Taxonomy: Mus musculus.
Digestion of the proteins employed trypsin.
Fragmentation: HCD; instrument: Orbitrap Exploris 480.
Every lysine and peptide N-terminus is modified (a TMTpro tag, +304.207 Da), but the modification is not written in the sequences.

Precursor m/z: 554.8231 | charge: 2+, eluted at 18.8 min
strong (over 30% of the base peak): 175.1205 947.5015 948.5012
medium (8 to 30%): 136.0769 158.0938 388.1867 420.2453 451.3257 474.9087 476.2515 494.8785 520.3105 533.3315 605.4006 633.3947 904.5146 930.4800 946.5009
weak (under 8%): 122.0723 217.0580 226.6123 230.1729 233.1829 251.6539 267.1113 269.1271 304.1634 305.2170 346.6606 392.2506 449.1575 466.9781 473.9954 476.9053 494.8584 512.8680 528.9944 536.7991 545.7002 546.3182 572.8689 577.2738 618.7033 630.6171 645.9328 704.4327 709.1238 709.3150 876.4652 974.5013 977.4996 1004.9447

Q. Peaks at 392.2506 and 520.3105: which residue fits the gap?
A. That is a gap of 128.0599, so it matches glutamine (Q) (residue mass 128.0586).

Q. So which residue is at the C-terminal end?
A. Arginine, R.

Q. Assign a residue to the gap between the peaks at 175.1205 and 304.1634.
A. The spacing of 129.0429 matches glutamate (E), whose residue mass is 129.0426.

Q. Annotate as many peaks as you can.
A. y1 +R (175.12), y2 +E (304.16), y4 +AT (476.25), b1 +S (392.25), b2 +Q (520.31), b3 +I (633.39), b4 +A (704.43), y1-NH3 (158.09), y3-NH3 (388.19), a3 (605.40), tag ion (305.22)

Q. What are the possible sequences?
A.
- SQIATER: 99%

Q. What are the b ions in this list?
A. b1, b2, b3 and b4.